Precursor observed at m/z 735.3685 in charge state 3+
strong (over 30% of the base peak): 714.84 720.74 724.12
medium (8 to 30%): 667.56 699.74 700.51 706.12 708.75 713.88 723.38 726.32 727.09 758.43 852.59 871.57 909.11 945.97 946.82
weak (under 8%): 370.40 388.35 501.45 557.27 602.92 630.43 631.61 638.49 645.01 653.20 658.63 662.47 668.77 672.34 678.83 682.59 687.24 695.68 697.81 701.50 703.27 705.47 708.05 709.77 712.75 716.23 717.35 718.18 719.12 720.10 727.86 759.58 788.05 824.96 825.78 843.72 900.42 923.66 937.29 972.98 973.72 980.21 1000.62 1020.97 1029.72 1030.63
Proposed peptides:
- EAGGAGLEEFWGELEVQRVK: low, 50%
Neutral mass: 2203.084 Da
Marked peaks: 667.56 b13 2+, 714.84 b14-H2O 2+, 724.12 b14 2+, 758.43 y6, 759.58 y6 iso1, 824.96 y13 2+, 871.57 y7, 945.97 y16 2+, 1000.62 y8

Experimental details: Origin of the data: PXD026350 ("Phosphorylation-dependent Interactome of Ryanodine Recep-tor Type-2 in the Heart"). organism=Mus musculus. Recorded for this sample: material: heart ventricle lysate; treatment: no antibody (beads only). The proteins had been digested by trypsin. Setup: LTQ Orbitrap Discovery, CID. Low-resolution MS/MS; allow 0.5 m/z on fragment masses.